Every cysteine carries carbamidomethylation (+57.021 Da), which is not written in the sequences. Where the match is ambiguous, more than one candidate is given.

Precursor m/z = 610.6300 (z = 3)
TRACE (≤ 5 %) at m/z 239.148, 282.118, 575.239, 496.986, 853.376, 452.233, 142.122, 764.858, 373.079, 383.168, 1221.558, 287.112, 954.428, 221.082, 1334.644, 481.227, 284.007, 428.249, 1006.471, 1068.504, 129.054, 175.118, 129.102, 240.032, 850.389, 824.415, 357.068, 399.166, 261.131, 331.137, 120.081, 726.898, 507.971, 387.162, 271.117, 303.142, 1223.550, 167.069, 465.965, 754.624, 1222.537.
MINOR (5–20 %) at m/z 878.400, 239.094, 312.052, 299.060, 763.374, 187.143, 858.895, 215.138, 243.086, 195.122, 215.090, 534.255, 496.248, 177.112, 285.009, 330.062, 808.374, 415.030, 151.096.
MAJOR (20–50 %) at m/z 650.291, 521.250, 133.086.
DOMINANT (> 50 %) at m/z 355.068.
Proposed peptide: ITSGHLSQQDLESQMR
Est. probability: 99%
Chemical formula: C74H124N24O28S
Calculated monoisotopic mass: 1828.8738 Da
Precursor mass error: -3.1 ppm
Cleavages seen: 11 of 15
From protein: Serine/threonine-protein kinase ULK4 (ULK4, Q96C45)
Species: Homo sapiens
Precursor neutral mass: 1828.868 Da
Residues whose order the peaks leave open: G4-H5, S7-Q8, S13-M15
Fragment ions: y1+ (175.118), y4+ (521.250), y4++ (261.131), y5+ (650.291), y6+ (763.374), y7+ (878.400), y8+ (1006.471), y10+ (1221.558), y11+ (1334.644), y13++ (764.858), y14++ (808.374), y15++ (858.895), b2+ (215.138), b5+ (496.248), b8+ (824.415), b10++ (534.255), y15-NH3++ (850.389), a2+ (187.143), SGH internal (282.118), TSGH internal (383.168)

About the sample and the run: Organism: Homo sapiens. Proteins were subjected to digestion with trypsin. Which fragmentation method? HCD.